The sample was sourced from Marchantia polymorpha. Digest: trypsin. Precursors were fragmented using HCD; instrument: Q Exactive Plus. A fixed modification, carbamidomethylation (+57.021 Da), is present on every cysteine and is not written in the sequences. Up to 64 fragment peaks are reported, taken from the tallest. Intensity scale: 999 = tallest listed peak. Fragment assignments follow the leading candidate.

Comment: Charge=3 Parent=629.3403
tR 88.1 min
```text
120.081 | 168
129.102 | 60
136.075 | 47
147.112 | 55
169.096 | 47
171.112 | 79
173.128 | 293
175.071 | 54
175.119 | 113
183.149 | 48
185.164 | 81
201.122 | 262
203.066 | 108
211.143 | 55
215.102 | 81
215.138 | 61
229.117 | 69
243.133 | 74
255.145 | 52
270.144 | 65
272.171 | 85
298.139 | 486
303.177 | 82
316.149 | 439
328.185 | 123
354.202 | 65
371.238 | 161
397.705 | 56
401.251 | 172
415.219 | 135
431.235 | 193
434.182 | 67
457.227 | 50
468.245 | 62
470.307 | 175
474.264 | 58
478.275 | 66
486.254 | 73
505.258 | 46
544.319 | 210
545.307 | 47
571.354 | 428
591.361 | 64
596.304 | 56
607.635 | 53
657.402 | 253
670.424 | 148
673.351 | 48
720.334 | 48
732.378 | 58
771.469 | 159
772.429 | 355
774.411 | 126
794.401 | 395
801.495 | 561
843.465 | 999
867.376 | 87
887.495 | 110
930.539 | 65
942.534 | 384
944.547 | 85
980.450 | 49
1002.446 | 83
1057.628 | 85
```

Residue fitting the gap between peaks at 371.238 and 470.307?
The match is valine (V): gap 99.069, residue mass 99.068.

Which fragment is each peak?
y1 +R (175.119), y2 +P (272.171), y3 +V (371.238), y4 +V (470.307), y5 +T (571.354), y6 +V (670.424), y7 +T (771.469), b2 +LG (171.112), b5 +VTD (486.254), b9 (1002.446), y2-NH3 (255.145), b5-H2O (468.245)

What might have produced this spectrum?
LGVTDWNTDITVTVVPR
Est. probability: 0.99
Probable co-eluting peptide: LAMQEFM[Oxidation]ILPTGASSFK [z=3] - y1 (147.112), y6 (596.304), b6 (720.334), y8 (794.401), b7 (867.376), b8 (980.450)